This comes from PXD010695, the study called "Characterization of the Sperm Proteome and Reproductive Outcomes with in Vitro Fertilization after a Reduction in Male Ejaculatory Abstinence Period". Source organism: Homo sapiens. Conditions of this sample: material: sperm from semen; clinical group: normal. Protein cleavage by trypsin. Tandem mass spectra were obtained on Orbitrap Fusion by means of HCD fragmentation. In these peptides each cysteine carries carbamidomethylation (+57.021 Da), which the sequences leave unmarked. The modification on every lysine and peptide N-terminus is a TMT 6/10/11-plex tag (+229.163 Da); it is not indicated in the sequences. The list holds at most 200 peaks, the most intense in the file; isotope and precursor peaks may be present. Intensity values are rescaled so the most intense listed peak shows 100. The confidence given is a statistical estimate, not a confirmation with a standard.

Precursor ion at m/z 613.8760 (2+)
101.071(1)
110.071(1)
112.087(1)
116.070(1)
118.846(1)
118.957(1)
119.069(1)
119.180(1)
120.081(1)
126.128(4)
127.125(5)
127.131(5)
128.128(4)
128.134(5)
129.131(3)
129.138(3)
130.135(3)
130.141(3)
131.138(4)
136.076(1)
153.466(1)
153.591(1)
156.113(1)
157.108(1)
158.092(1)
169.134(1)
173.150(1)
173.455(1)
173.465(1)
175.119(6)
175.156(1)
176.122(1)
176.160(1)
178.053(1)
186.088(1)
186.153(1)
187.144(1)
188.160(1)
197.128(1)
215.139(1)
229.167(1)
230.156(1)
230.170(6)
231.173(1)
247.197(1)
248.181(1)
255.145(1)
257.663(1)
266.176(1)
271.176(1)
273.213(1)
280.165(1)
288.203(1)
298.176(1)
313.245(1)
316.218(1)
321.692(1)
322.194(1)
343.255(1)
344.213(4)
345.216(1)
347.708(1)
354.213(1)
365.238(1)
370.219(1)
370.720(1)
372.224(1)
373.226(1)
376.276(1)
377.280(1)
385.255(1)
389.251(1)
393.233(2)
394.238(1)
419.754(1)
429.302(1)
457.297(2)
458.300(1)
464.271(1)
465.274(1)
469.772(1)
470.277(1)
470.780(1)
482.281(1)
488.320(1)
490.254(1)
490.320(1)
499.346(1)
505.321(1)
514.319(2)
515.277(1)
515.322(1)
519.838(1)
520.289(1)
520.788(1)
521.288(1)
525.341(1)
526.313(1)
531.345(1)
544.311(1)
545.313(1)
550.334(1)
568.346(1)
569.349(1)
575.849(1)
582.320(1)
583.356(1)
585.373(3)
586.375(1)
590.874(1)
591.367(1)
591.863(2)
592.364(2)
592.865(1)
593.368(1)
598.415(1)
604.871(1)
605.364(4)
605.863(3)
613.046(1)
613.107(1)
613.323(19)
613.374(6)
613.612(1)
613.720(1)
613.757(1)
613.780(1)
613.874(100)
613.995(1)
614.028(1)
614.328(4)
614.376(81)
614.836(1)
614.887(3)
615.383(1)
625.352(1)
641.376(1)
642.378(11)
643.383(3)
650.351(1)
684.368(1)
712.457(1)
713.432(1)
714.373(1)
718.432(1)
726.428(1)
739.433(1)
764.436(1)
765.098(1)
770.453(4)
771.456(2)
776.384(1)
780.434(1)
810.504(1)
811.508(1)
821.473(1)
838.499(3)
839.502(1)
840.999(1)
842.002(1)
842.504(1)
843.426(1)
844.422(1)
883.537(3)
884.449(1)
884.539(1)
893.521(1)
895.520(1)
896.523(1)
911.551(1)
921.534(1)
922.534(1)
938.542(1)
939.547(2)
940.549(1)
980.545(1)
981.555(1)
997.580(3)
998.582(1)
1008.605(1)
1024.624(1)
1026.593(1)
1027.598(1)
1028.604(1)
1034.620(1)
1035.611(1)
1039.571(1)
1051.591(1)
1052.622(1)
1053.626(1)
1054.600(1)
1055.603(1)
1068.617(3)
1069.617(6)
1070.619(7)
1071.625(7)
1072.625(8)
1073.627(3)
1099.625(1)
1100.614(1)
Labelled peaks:
* 101.07 = immonium Q
* 112.09 = immonium R-NH3
* 126.13 = reporter ion
* 127.13 = reporter ion
* 127.13 = reporter ion
* 128.13 = reporter ion
* 128.13 = reporter ion
* 129.13 = reporter ion
* 129.14 = reporter ion
* 130.14 = reporter ion
* 130.14 = reporter ion
* 131.14 = reporter ion
* 157.11 = y1-H2O
* 158.09 = y1-NH3
* 169.13 = internal PV-CO
* 175.12 = y1
* 176.12 = y1 isotope
* 186.09 = internal GQ
* 187.14 = internal TL-CO
* 197.13 = internal PV
* 215.14 = internal TL
* 230.17 = whole tag
* 231.17 = whole tag isotope
* 271.18 = y2-NH3
* 280.17 = internal PVT-H2O
* 288.20 = y2
* 298.18 = internal PVT
* 316.22 = a1
* 344.21 = b1
* 345.22 = b1 isotope
* 372.22 = y3-NH3
* 373.23 = y3-NH3 isotope
* 389.25 = y3
* 429.30 = a2
* 457.30 = b2
* 458.30 = b2 isotope
* 488.32 = y4
* 514.32 = b3
* 515.32 = b3 isotope
* 568.35 = y5-NH3
* 569.35 = y5-NH3 isotope
* 585.37 = y5
* 586.38 = y5 isotope
* 604.87 = p-H2O++
* 605.36 = p-NH3++
* 605.86 = p-NH3++ isotope
* 613.87 = p++
* 625.35 = b4-NH3
* 642.38 = b4
* 643.38 = b4 isotope
* 713.43 = y6
* 739.43 = b5
* 770.45 = y7
* 771.46 = y7 isotope
* 810.50 = a6
* 811.51 = a6 isotope
* 821.47 = b6-NH3
* 838.50 = b6
* 839.50 = b6 isotope
* 883.54 = y8
* 884.54 = y8 isotope
* 911.55 = a7
* 921.53 = b7-H2O
* 922.53 = b7-H2O isotope
* 939.55 = b7
* 940.55 = b7 isotope
* 1034.62 = b8-H2O
* 1035.61 = b8-NH3
* 1052.62 = b8
* 1053.63 = b8 isotope
Peptide call: NLGQPVTLR, probability 99%
Modifications: only the fixed ones
Calculated monoisotopic mass: 1225.7346 Da
Precursor mass error: +2.4 ppm
Intensity explained: 53%
Bonds covered: 8 of 8
Another precursor seems to contribute: LSDPSDLPR (2+, m/z 614.84): y3 385.26, b3 545.31, y6 684.37, b6 844.42